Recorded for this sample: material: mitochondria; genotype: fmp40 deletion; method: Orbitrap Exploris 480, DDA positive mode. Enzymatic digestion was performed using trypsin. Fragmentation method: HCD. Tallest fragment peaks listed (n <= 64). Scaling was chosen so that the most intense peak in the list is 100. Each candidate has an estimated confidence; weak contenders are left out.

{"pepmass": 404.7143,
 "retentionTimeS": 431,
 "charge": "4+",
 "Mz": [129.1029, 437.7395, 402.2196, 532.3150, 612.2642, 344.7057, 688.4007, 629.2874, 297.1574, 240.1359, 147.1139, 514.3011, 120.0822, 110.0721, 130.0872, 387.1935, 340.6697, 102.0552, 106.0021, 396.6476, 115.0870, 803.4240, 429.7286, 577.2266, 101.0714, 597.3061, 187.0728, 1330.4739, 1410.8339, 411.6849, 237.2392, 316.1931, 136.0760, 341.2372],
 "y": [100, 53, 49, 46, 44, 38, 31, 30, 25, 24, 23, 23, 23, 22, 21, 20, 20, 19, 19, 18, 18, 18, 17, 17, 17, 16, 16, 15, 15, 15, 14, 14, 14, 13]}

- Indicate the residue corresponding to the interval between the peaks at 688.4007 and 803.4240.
  Difference 115.0233, in line with aspartate (D) (residue mass 115.0269).

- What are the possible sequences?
  1. KEEQNIADGVEQKK (0.99)

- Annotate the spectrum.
  101.0714 (imm Q), 102.0552 (imm E), 129.1029 (y1-H2O), 130.0872 (y1-NH3), 147.1139 (y1), 187.0728 (internal-AD), 240.1359 (b2-H2O), 316.1931 (y5^2), 344.7057 (y6^2), 387.1935 (b3), 402.2196 (y7^2), 437.7395 (y8^2), 514.3011 (y4-H2O), 532.3150 (y4), 612.2642 (b5-NH3), 629.2874 (b5), 688.4007 (y6), 803.4240 (y7)

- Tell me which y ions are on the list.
  y1, y4, y5, y6, y7 and y8.